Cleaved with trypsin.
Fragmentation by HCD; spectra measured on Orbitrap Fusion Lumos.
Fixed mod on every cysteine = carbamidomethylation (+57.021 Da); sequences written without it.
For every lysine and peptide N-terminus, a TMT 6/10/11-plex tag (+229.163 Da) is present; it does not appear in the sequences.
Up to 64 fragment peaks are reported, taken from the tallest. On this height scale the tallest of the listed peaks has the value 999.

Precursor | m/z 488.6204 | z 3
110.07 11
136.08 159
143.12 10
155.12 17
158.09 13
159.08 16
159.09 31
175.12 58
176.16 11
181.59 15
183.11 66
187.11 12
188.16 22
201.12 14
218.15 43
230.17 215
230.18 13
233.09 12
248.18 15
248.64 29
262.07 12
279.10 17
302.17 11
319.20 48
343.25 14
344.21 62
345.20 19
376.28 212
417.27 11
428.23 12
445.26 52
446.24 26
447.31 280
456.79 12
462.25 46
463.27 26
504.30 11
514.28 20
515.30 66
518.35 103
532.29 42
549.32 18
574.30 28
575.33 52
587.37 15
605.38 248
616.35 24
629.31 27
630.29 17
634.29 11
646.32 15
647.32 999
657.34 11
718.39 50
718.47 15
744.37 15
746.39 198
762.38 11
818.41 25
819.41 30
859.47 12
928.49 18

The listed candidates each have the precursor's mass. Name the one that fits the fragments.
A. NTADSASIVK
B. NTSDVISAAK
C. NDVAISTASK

Answer: B, NTSDVISAAK. A count of matched b and y ions gives 4 for A, 11 for B and 2 for C.

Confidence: high
Assigned peaks: y1 at 376.28 | y2 at 447.31 | y3 at 518.35 | y4 at 605.38 | y5 at 718.47 | b1 at 344.21 | b2 at 445.26 | b3 at 532.29 | b4 at 647.32 | b5 at 746.39 | b6 at 859.47 | y4-H2O at 587.37 | b2-NH3 at 428.23 | b3-H2O at 514.28 | b4-H2O at 629.31 | b4-NH3 at 630.29 | b7-H2O at 928.49 | a2 at 417.27 | a3 at 504.30 | a5 at 718.39 | internal SA at 159.08 | internal IS-H2O at 183.11 | internal IS at 201.12 | tag ion at 230.17